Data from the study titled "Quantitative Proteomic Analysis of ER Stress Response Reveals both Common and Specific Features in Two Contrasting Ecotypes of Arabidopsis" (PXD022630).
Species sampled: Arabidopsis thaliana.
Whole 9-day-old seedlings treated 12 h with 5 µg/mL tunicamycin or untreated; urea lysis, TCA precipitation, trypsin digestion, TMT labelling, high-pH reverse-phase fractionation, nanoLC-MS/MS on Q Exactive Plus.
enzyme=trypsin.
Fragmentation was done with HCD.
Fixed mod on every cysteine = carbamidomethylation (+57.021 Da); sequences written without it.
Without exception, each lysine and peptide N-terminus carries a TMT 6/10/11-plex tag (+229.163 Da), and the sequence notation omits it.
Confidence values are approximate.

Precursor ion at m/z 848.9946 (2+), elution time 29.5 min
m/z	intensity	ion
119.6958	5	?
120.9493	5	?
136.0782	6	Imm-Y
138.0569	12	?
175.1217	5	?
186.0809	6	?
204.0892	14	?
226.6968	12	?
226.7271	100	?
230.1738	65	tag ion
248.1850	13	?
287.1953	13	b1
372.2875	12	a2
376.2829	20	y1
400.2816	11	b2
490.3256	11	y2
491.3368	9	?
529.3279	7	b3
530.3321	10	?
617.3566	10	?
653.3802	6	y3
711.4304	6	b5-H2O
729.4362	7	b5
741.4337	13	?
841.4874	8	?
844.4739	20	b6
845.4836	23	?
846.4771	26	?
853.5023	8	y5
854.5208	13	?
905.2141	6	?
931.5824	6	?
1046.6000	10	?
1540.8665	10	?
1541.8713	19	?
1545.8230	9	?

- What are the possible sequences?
  - GIESLDLSYNK (confidence 99%)

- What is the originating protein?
  Uncharacterized protein T1E4.10 (T1E4.10, Q9FW49), residues 748 to 758; it is shared, with other genes numbering 4.

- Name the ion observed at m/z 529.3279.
  m/z 529.3279 is due to b3, that is, the first 3 residues (GIE), charge 1+.

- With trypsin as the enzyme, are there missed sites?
  Missed sites: 0.

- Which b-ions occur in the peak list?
  b1, b2, b3, b5 and b6.